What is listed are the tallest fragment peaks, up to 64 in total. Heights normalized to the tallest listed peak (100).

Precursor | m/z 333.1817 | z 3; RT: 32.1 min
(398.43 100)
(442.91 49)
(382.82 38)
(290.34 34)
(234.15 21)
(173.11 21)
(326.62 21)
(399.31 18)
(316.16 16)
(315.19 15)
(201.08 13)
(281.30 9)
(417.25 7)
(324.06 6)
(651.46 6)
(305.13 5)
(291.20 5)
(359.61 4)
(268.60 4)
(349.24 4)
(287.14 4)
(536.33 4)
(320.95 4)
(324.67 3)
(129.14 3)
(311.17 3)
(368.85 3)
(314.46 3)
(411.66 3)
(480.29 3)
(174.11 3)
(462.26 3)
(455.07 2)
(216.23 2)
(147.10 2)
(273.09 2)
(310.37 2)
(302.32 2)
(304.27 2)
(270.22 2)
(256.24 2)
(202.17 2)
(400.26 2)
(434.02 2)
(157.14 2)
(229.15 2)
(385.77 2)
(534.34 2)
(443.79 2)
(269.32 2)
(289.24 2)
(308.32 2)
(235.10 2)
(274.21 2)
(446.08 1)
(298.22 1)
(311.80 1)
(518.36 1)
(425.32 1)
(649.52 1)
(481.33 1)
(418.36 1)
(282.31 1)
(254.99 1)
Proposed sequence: LGHIDIDSK 99%
Modifications: none
Precursor error: -0.7 ppm
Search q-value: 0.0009
Order not fixed by the main ion series: G2-D5
Explained peaks:
y1-18 129.14
y1 147.10
y2-18 216.23
y2 234.15
b3-18 290.34
b6-18^2 316.16
y3 349.24
b7^2 382.82
y8^2 442.91
y4 462.26
b5 536.33

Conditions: In terms of species, the sample is from Clostridioides difficile 050-P50-2011. The sample: material: cells (cytoplasmic proteome); genotype: wild type; treatment: high iron; dose: 15 µM iron; time: exponential growth phase; medium: Clostridium difficile minimal medium (CDMM). The sample was digested using trypsin. Instrument and fragmentation method: LTQ Orbitrap Elite, CID. Fragment tolerance: 0.5 m/z.